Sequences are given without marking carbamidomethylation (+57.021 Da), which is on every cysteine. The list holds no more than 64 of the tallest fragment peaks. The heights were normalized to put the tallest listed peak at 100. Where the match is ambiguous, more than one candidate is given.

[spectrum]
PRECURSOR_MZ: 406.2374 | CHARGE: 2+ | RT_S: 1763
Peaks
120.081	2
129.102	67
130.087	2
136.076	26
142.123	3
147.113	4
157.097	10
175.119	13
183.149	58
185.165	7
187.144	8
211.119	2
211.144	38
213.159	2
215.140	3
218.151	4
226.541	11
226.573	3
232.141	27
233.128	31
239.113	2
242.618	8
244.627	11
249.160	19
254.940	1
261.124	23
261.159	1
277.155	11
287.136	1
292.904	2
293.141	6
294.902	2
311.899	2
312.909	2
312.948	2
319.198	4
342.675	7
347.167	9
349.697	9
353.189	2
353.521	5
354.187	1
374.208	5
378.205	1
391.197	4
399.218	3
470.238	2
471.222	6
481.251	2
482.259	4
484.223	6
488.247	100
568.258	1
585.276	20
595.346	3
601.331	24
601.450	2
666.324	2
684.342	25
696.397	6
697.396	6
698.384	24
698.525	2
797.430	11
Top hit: LPLPSER (prob. 99%)
Calculated monoisotopic mass: 810.4600 Da | Matched intensity: 41% | Bonds covered: 5 of 6 | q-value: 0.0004 | Observed mass: 810.460 Da
Annotation:
* 175.12 = y1
* 391.20 = y3
* 488.25 = y4
* 244.63 = y4++
* 601.33 = y5
* 698.38 = y6
* 349.70 = y6++
* 211.14 = b2
* 287.14 = y2-NH3
* 470.24 = y4-H2O
* 471.22 = y4-NH3
* 183.15 = a2
Further peaks fit a co-eluting peptide: GVPYIVTHDGR, charge 3, m/z 405.22; its peaks: b2 157.10, y2 232.14, y3 347.17, y4 484.22, y5 585.28, y6 684.34, y7 797.43

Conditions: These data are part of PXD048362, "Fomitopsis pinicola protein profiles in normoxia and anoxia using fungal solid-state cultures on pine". The biological source of the sample is Fomitopsis pinicola. The protease used was trypsin. Recorded on Orbitrap Exploris 480.